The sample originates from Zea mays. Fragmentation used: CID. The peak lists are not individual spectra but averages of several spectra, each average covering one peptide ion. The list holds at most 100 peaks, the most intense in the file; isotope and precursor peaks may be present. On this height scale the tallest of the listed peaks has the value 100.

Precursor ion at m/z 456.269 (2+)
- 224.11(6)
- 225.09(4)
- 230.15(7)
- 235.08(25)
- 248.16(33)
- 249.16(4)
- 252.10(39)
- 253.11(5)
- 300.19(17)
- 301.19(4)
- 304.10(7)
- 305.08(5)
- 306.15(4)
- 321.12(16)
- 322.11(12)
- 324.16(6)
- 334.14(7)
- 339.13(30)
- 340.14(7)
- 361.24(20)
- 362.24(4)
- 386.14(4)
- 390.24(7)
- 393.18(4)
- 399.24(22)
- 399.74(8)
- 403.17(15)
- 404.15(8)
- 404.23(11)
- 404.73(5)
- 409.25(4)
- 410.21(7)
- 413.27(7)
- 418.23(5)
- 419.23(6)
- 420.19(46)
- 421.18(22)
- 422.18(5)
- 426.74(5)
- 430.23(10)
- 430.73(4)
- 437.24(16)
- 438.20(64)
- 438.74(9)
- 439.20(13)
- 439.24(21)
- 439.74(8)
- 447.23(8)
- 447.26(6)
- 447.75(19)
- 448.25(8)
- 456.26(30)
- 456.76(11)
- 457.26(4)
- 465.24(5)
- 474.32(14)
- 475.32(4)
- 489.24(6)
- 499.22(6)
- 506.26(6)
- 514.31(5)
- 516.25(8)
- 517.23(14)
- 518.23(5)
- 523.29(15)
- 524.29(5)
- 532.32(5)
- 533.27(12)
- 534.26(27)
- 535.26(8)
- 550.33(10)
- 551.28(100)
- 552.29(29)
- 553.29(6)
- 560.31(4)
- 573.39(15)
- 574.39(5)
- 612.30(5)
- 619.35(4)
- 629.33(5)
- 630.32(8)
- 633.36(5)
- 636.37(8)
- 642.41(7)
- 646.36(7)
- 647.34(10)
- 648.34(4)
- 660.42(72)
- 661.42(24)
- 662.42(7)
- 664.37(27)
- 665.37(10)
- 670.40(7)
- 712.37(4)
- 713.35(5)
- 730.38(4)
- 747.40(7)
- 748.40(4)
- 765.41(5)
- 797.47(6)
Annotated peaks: y2 +TK = 248.16 | y3 +I = 361.24 | y4 +I = 474.32 | y5 +V = 573.39 | y6 +S = 660.42 | y7 +H = 797.47 | y7 2+ = 399.24 | b2 +NH = 252.10 | b3 +S = 339.13 | b4 +V = 438.20 | b5 +I = 551.28 | b6 +I = 664.37 | b7 +T = 765.41 | y2-H2O = 230.15 | y6-H2O = 642.41 | y7-H2O 2+ = 390.24 | b2-NH3 = 235.08 | b3-H2O = 321.12 | b3-NH3 = 322.11 | b4-H2O = 420.19 | b4-NH3 = 421.18 | b5-H2O = 533.27 | b5-NH3 = 534.26 | b6-H2O = 646.36 | b6-NH3 = 647.34 | b7-H2O = 747.40 | a2 = 224.11 | a4 = 410.21 | a5 = 523.29 | a6 = 636.37 | prec-H2O 2+ = 447.26 | prec-NH3 2+ = 447.75 | prec 2+ = 456.26 | int(HS) = 225.09 | int(SVI) = 300.19 | int(HSV-H2O) = 306.15 | int(HSV) = 324.16 | int(SVII) = 413.27 | int(HSVI) = 437.24 | y2 iso1 = 249.16 | b2 iso1 = 253.11 | int(SVI) iso1 = 301.19 | b3 iso1 = 340.14 | y3 iso1 = 362.24 | y7 2+ iso1 = 399.74 | b4-NH3 iso1 = 422.18 | b4 iso1 = 439.20 | prec-NH3 2+ iso1 = 448.25 | prec 2+ iso1 = 456.76 | prec 2+ iso2 = 457.26 | y4 iso1 = 475.32 | a5 iso1 = 524.29 | b5-NH3 iso1 = 535.26 | b5 iso1 = 552.29 | b5 iso2 = 553.29 | y5 iso1 = 574.39 | b6-NH3 iso1 = 648.34 | y6 iso1 = 661.42 | y6 iso2 = 662.42 | b6 iso1 = 665.37 | b7-H2O iso1 = 748.40
Interpretation: NHSVIITK
Confidence: 99%
Other contenders: nothing close
Calculated monoisotopic mass: 910.5236 Da
Intensity explained: 79%
Bond coverage: 7 of 7
Protein: Caffeic acid 3-O-methyltransferase (COMT, Q06509)
Location: 183-190